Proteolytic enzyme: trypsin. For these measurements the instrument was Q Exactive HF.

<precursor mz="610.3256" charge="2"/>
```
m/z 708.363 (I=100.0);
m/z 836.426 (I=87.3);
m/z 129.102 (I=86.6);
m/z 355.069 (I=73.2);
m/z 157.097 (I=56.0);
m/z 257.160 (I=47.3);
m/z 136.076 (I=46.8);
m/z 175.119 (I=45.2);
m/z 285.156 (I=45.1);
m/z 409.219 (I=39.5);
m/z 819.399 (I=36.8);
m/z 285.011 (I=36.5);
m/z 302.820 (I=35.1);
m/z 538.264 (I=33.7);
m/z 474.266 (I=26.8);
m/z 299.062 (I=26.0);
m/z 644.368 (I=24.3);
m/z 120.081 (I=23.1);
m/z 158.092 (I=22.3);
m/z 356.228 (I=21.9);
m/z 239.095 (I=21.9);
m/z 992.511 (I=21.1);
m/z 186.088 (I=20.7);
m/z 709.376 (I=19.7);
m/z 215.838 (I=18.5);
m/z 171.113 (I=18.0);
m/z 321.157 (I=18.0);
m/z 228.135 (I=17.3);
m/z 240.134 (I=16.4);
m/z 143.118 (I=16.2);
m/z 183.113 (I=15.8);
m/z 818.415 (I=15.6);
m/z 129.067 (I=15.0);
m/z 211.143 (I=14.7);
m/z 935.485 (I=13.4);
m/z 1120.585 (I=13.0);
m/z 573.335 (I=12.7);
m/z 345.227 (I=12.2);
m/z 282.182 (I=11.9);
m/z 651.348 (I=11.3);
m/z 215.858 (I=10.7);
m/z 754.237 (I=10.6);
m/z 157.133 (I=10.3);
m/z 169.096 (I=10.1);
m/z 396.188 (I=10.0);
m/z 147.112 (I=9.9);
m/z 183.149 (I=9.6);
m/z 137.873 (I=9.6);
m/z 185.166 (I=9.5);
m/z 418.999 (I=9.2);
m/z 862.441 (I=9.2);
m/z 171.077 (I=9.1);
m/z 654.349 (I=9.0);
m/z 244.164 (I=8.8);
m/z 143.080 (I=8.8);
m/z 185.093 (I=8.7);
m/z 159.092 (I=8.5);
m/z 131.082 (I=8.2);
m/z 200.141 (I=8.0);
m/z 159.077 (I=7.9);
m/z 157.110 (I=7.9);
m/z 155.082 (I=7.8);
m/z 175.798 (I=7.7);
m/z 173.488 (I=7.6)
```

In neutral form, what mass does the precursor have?
1218.637 Da; that is (m/z − 1.00728) times 2.

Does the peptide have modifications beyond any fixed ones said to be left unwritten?
The answer is no.

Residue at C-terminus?
Arginine, i.e. R.

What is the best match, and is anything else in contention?
VGAGVQGIEAYR (secure, 99%)

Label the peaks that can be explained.
y(1) = 175.119, y(3) = 409.219, y(4) = 538.264, y(5) = 651.348, y(6) = 708.363, y(7) = 836.426, y(8) = 935.485, y(9) = 992.511, y(11) = 1120.585, b(2) = 157.097, b(3) = 228.135, b(4) = 285.156, y(1)-H2O = 157.110, y(1)-NH3 = 158.092, y(2)-NH3 = 321.157, y(7)-H2O = 818.415, y(7)-NH3 = 819.399, a(2) = 129.102, a(3) = 200.141, a(4) = 257.160, int. GA = 129.067, int. GI-CO = 143.118, int. GI = 171.113, int. QG = 186.088, imm Y = 136.076

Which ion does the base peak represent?
The ion observed at m/z 708.363 is y(6). It represents the last 6 residues (GIEAYR), charge 1+.

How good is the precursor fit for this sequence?
The calculated m/z comes out at 610.3251, for an error of +0.8 ppm.

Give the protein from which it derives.
FAD/FMN-containing isoamyl alcohol oxidase MreA (AFUA_6G03620, Q4WD61, Aspergillus fumigatus), residues 196 to 207.